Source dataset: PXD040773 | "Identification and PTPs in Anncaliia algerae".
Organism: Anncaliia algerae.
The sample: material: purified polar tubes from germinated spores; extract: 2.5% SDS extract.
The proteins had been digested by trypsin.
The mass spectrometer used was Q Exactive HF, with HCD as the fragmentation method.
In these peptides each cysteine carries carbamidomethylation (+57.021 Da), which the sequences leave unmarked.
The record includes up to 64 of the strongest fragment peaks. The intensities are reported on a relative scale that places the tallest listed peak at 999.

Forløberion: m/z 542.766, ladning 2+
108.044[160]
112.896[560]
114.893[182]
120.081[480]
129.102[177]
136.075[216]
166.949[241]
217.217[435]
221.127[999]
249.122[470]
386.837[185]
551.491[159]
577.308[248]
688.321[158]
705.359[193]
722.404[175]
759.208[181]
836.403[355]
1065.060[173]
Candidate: TFMQSAFPR, highly likely, 90%
Modifications: none | Calculated mass: 1083.5172 Da | Share of listed intensity explained: 48% | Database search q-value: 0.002 | Taxon: Anncaliia algerae | Measured neutral mass: 1083.517 Da | Residues the ladder does not order: T1-F2, S5-R9
Explained peaks:
y5: 577.308
y6: 705.359
y7: 836.403
b2: 249.122
a2: 221.127
F immonium: 120.081